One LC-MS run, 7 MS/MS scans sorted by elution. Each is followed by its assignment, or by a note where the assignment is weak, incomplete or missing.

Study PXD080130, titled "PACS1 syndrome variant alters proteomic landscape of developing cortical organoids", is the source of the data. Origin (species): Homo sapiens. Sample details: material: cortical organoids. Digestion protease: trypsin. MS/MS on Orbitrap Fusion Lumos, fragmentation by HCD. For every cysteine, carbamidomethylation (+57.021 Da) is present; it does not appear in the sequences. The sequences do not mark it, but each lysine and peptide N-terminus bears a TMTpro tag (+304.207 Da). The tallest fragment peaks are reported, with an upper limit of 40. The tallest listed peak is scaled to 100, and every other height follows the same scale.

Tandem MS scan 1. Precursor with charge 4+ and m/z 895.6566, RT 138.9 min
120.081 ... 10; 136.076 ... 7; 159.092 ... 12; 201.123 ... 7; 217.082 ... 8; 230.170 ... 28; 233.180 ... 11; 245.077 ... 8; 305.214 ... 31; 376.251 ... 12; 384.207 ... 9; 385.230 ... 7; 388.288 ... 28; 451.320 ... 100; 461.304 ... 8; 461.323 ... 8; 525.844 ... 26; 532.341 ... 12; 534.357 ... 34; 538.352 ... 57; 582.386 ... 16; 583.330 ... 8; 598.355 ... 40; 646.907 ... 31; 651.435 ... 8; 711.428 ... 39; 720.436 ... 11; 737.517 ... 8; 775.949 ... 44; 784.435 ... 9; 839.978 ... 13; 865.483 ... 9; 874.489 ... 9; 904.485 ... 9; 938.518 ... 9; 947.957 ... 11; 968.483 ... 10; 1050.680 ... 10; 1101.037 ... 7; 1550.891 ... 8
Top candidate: KIAELEEEQS[Phospho]QGST[Phospho]TNS[Phospho]DWM[Oxidation]K
Conf.: unlikely
Runners-up: KIAELEEEQS[Phospho]QGS[Phospho]TTNS[Phospho]DWM[Oxidation]K, unlikely; KIAELEEEQS[Phospho]QGSTT[Phospho]NS[Phospho]DWM[Oxidation]K, unlikely
Same sequence; the site is what is uncertain.
Fragment matches under the best match:
120.081 ... 10 (unknown); 136.076 ... 7 (unknown); 159.092 ... 12 (Imm-W); 201.123 ... 7 (unknown); 217.082 ... 8 (unknown); 230.170 ... 28 (unknown); 233.180 ... 11 (unknown); 245.077 ... 8 (unknown); 305.214 ... 31 (whole tag); 376.251 ... 12 (unknown); 384.207 ... 9 (y3-17(2+)); 385.230 ... 7 (unknown); 388.288 ... 28 (unknown); 451.320 ... 100 (y1); 461.304 ... 8 (unknown); 461.323 ... 8 (b3(2+)); 525.844 ... 26 (b4(2+)); 532.341 ... 12 (unknown); 534.357 ... 34 (y2-64); 538.352 ... 57 (unknown); 582.386 ... 16 (b5(2+)); 583.330 ... 8 (unknown); 598.355 ... 40 (y2); 646.907 ... 31 (b6(2+)); 651.435 ... 8 (unknown); 711.428 ... 39 (b7(2+)); 720.436 ... 11 (y3-64); 737.517 ... 8 (b1); 775.949 ... 44 (b8(2+)); 784.435 ... 9 (y3); 839.978 ... 13 (b9(2+)); 865.483 ... 9 (unknown); 874.489 ... 9 (b10-98(2+)); 904.485 ... 9 (unknown); 938.518 ... 9 (b11-98(2+)); 947.957 ... 11 (unknown); 968.483 ... 10 (y5-98); 1050.680 ... 10 (b4); 1101.037 ... 7 (unknown); 1550.891 ... 8 (b8)

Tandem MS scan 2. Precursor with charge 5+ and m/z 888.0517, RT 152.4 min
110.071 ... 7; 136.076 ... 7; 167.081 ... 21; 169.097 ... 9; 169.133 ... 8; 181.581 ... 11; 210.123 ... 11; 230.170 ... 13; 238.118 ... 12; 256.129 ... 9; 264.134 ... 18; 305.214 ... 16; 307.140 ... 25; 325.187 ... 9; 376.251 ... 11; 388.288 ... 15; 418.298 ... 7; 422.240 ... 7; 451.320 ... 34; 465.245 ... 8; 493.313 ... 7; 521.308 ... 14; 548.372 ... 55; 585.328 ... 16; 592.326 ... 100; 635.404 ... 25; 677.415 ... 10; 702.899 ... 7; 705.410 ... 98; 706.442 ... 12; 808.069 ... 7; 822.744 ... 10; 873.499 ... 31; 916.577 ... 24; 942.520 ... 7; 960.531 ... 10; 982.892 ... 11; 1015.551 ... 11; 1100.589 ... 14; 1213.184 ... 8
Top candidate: ATDIPASAS[Phospho]PPPVAGVPFFKQS[Phospho]PGHQS[Phospho]PLASPK
Conf.: probable
Precursor error: -0.5 ppm
Fragment matches:
110.071 ... 7 (Imm-H); 136.076 ... 7 (unknown); 167.081 ... 21 (unknown); 169.097 ... 9 (PA internal); 169.133 ... 8 (unknown); 181.581 ... 11 (unknown); 210.123 ... 11 (unknown); 230.170 ... 13 (unknown); 238.118 ... 12 (PAS-18 internal); 256.129 ... 9 (PAS internal); 264.134 ... 18 (unknown); 305.214 ... 16 (whole tag); 307.140 ... 25 (unknown); 325.187 ... 9 (PVAG internal); 376.251 ... 11 (b1); 388.288 ... 15 (unknown); 418.298 ... 7 (unknown); 422.240 ... 7 (PPVAG internal); 451.320 ... 34 (y1); 465.245 ... 8 (unknown); 493.313 ... 7 (unknown); 521.308 ... 14 (PPVAGV internal); 548.372 ... 55 (y2); 585.328 ... 16 (unknown); 592.326 ... 100 (b3); 635.404 ... 25 (y3); 677.415 ... 10 (a4); 702.899 ... 7 (y11-98(2+)); 705.410 ... 98 (b4); 706.442 ... 12 (y4); 808.069 ... 7 (unknown); 822.744 ... 10 (unknown); 873.499 ... 31 (b6); 916.577 ... 24 (y6); 942.520 ... 7 (b7-18); 960.531 ... 10 (b7); 982.892 ... 11 (unknown); 1015.551 ... 11 (unknown); 1100.589 ... 14 (b9-98); 1213.184 ... 8 (unknown)

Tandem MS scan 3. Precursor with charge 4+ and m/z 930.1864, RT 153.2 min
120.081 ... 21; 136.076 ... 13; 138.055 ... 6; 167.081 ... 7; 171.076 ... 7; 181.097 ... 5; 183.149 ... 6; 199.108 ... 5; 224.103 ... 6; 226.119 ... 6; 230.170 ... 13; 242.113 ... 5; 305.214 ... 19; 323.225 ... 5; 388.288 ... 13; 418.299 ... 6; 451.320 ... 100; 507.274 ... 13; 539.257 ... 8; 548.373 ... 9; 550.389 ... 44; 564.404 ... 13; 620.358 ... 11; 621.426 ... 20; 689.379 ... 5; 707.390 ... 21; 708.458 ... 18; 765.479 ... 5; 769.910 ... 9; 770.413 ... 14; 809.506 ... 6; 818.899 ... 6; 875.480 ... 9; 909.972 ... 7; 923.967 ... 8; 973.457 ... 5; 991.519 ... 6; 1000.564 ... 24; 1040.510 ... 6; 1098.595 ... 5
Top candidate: SDISPLT[Phospho]PRES[Phospho]SPLYS[Phospho]PTFSDSTSAVK
Conf.: possible
Runners-up: SDISPLT[Phospho]PRESS[Phospho]PLY[Phospho]SPTFSDSTSAVK, unlikely; SDISPLT[Phospho]PRES[Phospho]SPLYSPT[Phospho]FSDSTSAVK, unlikely; SDISPLT[Phospho]PRES[Phospho]SPLY[Phospho]SPTFSDSTSAVK, unlikely
Same sequence; the site is what is uncertain.
Fragment matches under the best match:
120.081 ... 21 (Imm-F); 136.076 ... 13 (Imm-Y); 138.055 ... 6 (unknown); 167.081 ... 7 (unknown); 171.076 ... 7 (unknown); 181.097 ... 5 (PT-18 internal); 183.149 ... 6 (unknown); 199.108 ... 5 (PT internal); 224.103 ... 6 (unknown); 226.119 ... 6 (unknown); 230.170 ... 13 (unknown); 242.113 ... 5 (unknown); 305.214 ... 19 (whole tag); 323.225 ... 5 (unknown); 388.288 ... 13 (unknown); 418.299 ... 6 (unknown); 451.320 ... 100 (y1); 507.274 ... 13 (b2); 539.257 ... 8 (unknown); 548.373 ... 9 (unknown); 550.389 ... 44 (y2); 564.404 ... 13 (unknown); 620.358 ... 11 (b3); 621.426 ... 20 (y3); 689.379 ... 5 (b4-18); 707.390 ... 21 (b4); 708.458 ... 18 (y4); 765.479 ... 5 (unknown); 769.910 ... 9 (unknown); 770.413 ... 14 (unknown); 809.506 ... 6 (y5); 818.899 ... 6 (b12-98(2+)); 875.480 ... 9 (unknown); 909.972 ... 7 (unknown); 923.967 ... 8 (b14-98(2+)); 973.457 ... 5 (unknown); 991.519 ... 6 (unknown); 1000.564 ... 24 (b7-98); 1040.510 ... 6 (unknown); 1098.595 ... 5 (y8)

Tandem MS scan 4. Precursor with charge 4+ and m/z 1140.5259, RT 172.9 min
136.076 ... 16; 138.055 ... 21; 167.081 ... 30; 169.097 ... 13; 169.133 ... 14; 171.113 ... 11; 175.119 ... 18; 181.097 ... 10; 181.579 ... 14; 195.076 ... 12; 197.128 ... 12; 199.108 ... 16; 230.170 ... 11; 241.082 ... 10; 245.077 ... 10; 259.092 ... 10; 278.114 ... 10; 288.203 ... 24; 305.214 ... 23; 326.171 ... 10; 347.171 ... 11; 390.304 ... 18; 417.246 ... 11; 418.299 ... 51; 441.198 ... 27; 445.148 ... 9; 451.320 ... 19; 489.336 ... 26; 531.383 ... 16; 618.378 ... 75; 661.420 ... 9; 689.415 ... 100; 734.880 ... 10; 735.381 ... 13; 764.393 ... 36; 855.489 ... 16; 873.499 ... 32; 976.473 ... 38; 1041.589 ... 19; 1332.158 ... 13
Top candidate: LAEAPSPAPT[Phospho]PSPTPVEDLGPQTSTS[Phospho]PGRLS[Phospho]PDFAEELR
Conf.: unlikely
Runners-up: LAEAPSPAPTPS[Phospho]PTPVEDLGPQTSTS[Phospho]PGRLS[Phospho]PDFAEELR, unlikely; LAEAPSPAPT[Phospho]PS[Phospho]PTPVEDLGPQTSTSPGRLS[Phospho]PDFAEELR, unlikely; LAEAPSPAPTPSPT[Phospho]PVEDLGPQTSTS[Phospho]PGRLS[Phospho]PDFAEELR, unlikely
Same sequence; the site is what is uncertain.
Fragment matches under the best match:
136.076 ... 16 (unknown); 138.055 ... 21 (unknown); 167.081 ... 30 (unknown); 169.097 ... 13 (AP internal); 169.133 ... 14 (PV-28 internal); 171.113 ... 11 (LG internal); 175.119 ... 18 (y1); 181.097 ... 10 (PT-18 internal); 181.579 ... 14 (unknown); 195.076 ... 12 (unknown); 197.128 ... 12 (PV internal); 199.108 ... 16 (PT internal); 230.170 ... 11 (unknown); 241.082 ... 10 (EE-18 internal); 245.077 ... 10 (ED internal); 259.092 ... 10 (EE internal); 278.114 ... 10 (unknown); 288.203 ... 24 (y2); 305.214 ... 23 (whole tag); 326.171 ... 10 (PVE internal); 347.171 ... 11 (unknown); 390.304 ... 18 (a1); 417.246 ... 11 (y3); 418.299 ... 51 (b1); 441.198 ... 27 (PVED internal); 445.148 ... 9 (unknown); 451.320 ... 19 (unknown); 489.336 ... 26 (b2); 531.383 ... 16 (unknown); 618.378 ... 75 (b3); 661.420 ... 9 (a4); 689.415 ... 100 (b4); 734.880 ... 10 (y13-98(2+)); 735.381 ... 13 (y13-98(2+) iso1); 764.393 ... 36 (y6); 855.489 ... 16 (b6-18); 873.499 ... 32 (b6); 976.473 ... 38 (y8); 1041.589 ... 19 (b8); 1332.158 ... 13 (unknown)

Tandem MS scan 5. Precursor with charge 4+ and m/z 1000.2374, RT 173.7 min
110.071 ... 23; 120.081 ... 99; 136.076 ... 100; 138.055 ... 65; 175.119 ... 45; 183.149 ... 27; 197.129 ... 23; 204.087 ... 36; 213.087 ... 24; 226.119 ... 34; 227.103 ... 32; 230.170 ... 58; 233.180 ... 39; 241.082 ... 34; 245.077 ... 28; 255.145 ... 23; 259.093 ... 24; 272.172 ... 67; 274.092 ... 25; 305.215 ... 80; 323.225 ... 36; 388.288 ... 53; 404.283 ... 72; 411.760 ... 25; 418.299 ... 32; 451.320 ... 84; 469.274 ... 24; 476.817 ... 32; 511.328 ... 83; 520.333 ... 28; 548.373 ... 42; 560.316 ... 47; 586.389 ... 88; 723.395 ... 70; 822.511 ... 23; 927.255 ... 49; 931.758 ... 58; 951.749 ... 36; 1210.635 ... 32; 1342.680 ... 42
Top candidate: VLS[Phospho]PLRS[Phospho]PPLIGSES[Phospho]AYESFLSADDKASGR
Conf.: unlikely
Runners-up: VLS[Phospho]PLRS[Phospho]PPLIGS[Phospho]ESAYESFLSADDKASGR, unlikely; VLS[Phospho]PLRS[Phospho]PPLIGSESAYES[Phospho]FLSADDKASGR, unlikely; VLS[Phospho]PLRS[Phospho]PPLIGSESAY[Phospho]ESFLSADDKASGR, unlikely
Same sequence; the site is what is uncertain.
Fragment matches under the best match:
110.071 ... 23 (unknown); 120.081 ... 99 (Imm-F); 136.076 ... 100 (Imm-Y); 138.055 ... 65 (unknown); 175.119 ... 45 (y1); 183.149 ... 27 (unknown); 197.129 ... 23 (unknown); 204.087 ... 36 (unknown); 213.087 ... 24 (unknown); 226.119 ... 34 (unknown); 227.103 ... 32 (unknown); 230.170 ... 58 (unknown); 233.180 ... 39 (unknown); 241.082 ... 34 (unknown); 245.077 ... 28 (unknown); 255.145 ... 23 (unknown); 259.093 ... 24 (unknown); 272.172 ... 67 (unknown); 274.092 ... 25 (unknown); 305.215 ... 80 (whole tag); 323.225 ... 36 (unknown); 388.288 ... 53 (unknown); 404.283 ... 72 (b1); 411.760 ... 25 (y5(2+)); 418.299 ... 32 (unknown); 451.320 ... 84 (unknown); 469.274 ... 24 (y6(2+)); 476.817 ... 32 (b6-98(2+)); 511.328 ... 83 (unknown); 520.333 ... 28 (unknown); 548.373 ... 42 (unknown); 560.316 ... 47 (b7-98(2+)); 586.389 ... 88 (b3-98); 723.395 ... 70 (unknown); 822.511 ... 23 (y5); 927.255 ... 49 (unknown); 931.758 ... 58 (unknown); 951.749 ... 36 (unknown); 1210.635 ... 32 (y9); 1342.680 ... 42 (unknown)

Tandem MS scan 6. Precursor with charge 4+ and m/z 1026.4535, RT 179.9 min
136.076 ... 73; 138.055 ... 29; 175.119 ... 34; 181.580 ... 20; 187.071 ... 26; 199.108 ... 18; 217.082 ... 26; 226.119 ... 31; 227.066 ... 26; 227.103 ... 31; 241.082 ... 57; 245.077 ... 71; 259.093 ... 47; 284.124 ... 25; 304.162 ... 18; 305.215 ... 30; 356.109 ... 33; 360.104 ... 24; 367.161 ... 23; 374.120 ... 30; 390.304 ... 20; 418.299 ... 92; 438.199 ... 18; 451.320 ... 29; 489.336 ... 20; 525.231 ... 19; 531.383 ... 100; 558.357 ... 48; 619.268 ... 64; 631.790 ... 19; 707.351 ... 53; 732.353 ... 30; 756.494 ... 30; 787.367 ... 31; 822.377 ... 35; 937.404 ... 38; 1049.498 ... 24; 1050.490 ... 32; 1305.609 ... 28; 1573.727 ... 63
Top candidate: LAS[Phospho]PS[Phospho]GSTSS[Phospho]GLEVVAPEGTSAPGGGPGTLDDSATICR
Conf.: unlikely
Runners-up: LAS[Phospho]PSGS[Phospho]TSS[Phospho]GLEVVAPEGTSAPGGGPGTLDDSATICR, unlikely; LAS[Phospho]PS[Phospho]GS[Phospho]TSSGLEVVAPEGTSAPGGGPGTLDDSATICR, unlikely; LAS[Phospho]PS[Phospho]GSTS[Phospho]SGLEVVAPEGTSAPGGGPGTLDDSATICR, unlikely
Same sequence; the site is what is uncertain.
Fragment matches under the best match:
136.076 ... 73 (unknown); 138.055 ... 29 (unknown); 175.119 ... 34 (y1); 181.580 ... 20 (unknown); 187.071 ... 26 (unknown); 199.108 ... 18 (unknown); 217.082 ... 26 (unknown); 226.119 ... 31 (APG internal); 227.066 ... 26 (unknown); 227.103 ... 31 (unknown); 241.082 ... 57 (unknown); 245.077 ... 71 (unknown); 259.093 ... 47 (unknown); 284.124 ... 25 (PEG internal); 304.162 ... 18 (unknown); 305.215 ... 30 (whole tag); 356.109 ... 33 (unknown); 360.104 ... 24 (unknown); 367.161 ... 23 (unknown); 374.120 ... 30 (unknown); 390.304 ... 20 (a1); 418.299 ... 92 (b1); 438.199 ... 18 (unknown); 451.320 ... 29 (unknown); 489.336 ... 20 (b2); 525.231 ... 19 (unknown); 531.383 ... 100 (unknown); 558.357 ... 48 (b3-98); 619.268 ... 64 (unknown); 631.790 ... 19 (unknown); 707.351 ... 53 (y6); 732.353 ... 30 (unknown); 756.494 ... 30 (unknown); 787.367 ... 31 (y16(2+)); 822.377 ... 35 (y7); 937.404 ... 38 (y8); 1049.498 ... 24 (unknown); 1050.490 ... 32 (y9); 1305.609 ... 28 (y12); 1573.727 ... 63 (y16)

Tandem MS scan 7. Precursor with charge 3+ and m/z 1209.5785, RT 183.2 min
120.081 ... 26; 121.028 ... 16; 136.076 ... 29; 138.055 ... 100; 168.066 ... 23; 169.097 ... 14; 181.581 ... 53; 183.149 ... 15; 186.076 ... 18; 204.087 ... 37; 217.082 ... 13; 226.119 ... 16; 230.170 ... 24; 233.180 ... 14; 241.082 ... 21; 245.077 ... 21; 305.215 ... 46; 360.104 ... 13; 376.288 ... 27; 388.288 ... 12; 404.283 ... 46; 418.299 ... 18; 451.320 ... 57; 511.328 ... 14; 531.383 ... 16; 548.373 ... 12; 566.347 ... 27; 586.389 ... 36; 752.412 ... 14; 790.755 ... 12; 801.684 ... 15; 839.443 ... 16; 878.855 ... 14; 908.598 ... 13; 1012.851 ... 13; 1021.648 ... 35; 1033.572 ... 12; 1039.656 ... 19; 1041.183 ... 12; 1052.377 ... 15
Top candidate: VLS[Phospho]PLRSPPLIGSES[Phospho]AYES[Phospho]FLSADDK
Conf.: unlikely
Runners-up: VLS[Phospho]PLRSPPLIGS[Phospho]ESAYES[Phospho]FLSADDK, unlikely; VLS[Phospho]PLRSPPLIGSESAY[Phospho]ES[Phospho]FLSADDK, unlikely; VLS[Phospho]PLRS[Phospho]PPLIGSESAYES[Phospho]FLSADDK, unlikely
Same sequence; the site is what is uncertain.
Fragment matches under the best match:
120.081 ... 26 (Imm-F); 121.028 ... 16 (unknown); 136.076 ... 29 (Imm-Y); 138.055 ... 100 (unknown); 168.066 ... 23 (unknown); 169.097 ... 14 (unknown); 181.581 ... 53 (unknown); 183.149 ... 15 (unknown); 186.076 ... 18 (unknown); 204.087 ... 37 (unknown); 217.082 ... 13 (unknown); 226.119 ... 16 (unknown); 230.170 ... 24 (unknown); 233.180 ... 14 (unknown); 241.082 ... 21 (unknown); 245.077 ... 21 (unknown); 305.215 ... 46 (whole tag); 360.104 ... 13 (unknown); 376.288 ... 27 (a1); 388.288 ... 12 (unknown); 404.283 ... 46 (b1); 418.299 ... 18 (unknown); 451.320 ... 57 (y1); 511.328 ... 14 (unknown); 531.383 ... 16 (unknown); 548.373 ... 12 (unknown); 566.347 ... 27 (y2); 586.389 ... 36 (b3-98); 752.412 ... 14 (y4); 790.755 ... 12 (unknown); 801.684 ... 15 (unknown); 839.443 ... 16 (y5); 878.855 ... 14 (unknown); 908.598 ... 13 (unknown); 1012.851 ... 13 (unknown); 1021.648 ... 35 (unknown); 1033.572 ... 12 (b6-17); 1039.656 ... 19 (b7-98); 1041.183 ... 12 (unknown); 1052.377 ... 15 (unknown)